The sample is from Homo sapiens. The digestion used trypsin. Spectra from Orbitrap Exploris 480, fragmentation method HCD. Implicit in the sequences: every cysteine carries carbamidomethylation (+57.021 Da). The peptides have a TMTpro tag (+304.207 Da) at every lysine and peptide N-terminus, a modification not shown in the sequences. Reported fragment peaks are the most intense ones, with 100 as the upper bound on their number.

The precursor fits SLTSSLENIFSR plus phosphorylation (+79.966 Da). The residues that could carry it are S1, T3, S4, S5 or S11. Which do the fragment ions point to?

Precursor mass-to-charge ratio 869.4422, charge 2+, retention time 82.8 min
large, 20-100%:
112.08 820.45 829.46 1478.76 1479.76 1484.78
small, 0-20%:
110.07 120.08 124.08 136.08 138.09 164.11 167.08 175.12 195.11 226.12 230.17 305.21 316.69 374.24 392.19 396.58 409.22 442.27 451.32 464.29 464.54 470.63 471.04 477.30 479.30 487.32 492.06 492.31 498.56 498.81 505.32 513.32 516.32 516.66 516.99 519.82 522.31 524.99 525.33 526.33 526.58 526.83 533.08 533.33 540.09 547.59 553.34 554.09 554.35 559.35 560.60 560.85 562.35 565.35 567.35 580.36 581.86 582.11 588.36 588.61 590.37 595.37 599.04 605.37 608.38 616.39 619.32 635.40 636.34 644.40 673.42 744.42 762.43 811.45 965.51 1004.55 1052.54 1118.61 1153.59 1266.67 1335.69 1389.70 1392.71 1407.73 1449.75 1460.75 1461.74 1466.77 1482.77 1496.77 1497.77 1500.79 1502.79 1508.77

It is on S1, making the peptide S(ph)LTSSLENIFSR. The ion evidence from y10 at 1153.59 and y11 at 1266.67 matches a modified S1 and not a modification on T3. Putting the modification on S1 matches y9 at 1052.54, y10 at 1153.59 and y11 at 1266.67; putting it on S4 does not. ion(s): y9 at 1052.54, y10 at 1153.59 and y11 at 1266.67 | fits: S1 | does not fit: S5.

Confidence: secure
Assignments:
120.08,imm(F)
175.12,y1
305.21,cleaved tag
392.19,y3-NH3
409.22,y3
487.32,b2-H3PO4
522.31,y4
588.36,b3-H3PO4
619.32,y5-NH3
636.34,y5
762.43,b5-H3PO4
820.45,p-H3PO4 2+
965.51,y8
1004.55,b7-H3PO4
1052.54,y9
1118.61,b8-H3PO4
1153.59,y10
1266.67,y11